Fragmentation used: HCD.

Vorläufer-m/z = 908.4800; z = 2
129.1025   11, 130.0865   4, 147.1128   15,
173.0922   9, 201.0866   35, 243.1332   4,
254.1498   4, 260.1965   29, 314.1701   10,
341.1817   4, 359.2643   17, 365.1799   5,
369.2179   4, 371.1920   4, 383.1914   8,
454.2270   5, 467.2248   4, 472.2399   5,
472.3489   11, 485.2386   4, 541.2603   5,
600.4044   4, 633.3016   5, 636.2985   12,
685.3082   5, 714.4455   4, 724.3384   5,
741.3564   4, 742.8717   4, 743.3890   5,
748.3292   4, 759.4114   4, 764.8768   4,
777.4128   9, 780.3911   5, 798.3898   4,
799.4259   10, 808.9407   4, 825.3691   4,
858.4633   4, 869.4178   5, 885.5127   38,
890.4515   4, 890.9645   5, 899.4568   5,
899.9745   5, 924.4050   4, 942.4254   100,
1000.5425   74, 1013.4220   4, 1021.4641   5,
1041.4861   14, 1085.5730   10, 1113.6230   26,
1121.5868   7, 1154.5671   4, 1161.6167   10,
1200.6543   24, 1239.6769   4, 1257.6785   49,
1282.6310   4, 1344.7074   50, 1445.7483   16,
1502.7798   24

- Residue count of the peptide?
  Length: 18 residues.

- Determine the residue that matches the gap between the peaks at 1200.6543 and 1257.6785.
  Spacing 57.0242 -> glycine (G), residue mass 57.0215.

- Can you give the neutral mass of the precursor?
  The calculation (m/z − 1.00728) × 2 returns 1814.945 Da.

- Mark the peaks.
  147.1128: y(1) +K
260.1965: y(2) +I
359.2643: y(3) +V
472.3489: y(4) +L
600.4044: y(5) +Q
714.4455: y(6) +N
885.5127: y(8) +GN
1000.5425: y(9) +D
1113.6230: y(10) +I
1200.6543: y(11) +S
1257.6785: y(12) +G
1344.7074: y(13) +S
1445.7483: y(14) +T
1502.7798: y(15) +G
201.0866: b(2) +AE
314.1701: b(3) +L
371.1920: b(4) +G
472.2399: b(5) +T
129.1025: y(1)-H2O
130.0865: y(1)-NH3
1239.6769: y(12)-H2O
799.4259: y(16)-H2O 2+
454.2270: b(5)-H2O
541.2603: b(6)-H2O
685.3082: b(8)-H2O
798.3898: b(9)-H2O
173.0922: a(2)
243.1332: int(EL)

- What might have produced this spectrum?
  AELGTSGSIDGNNQLVIK [confident]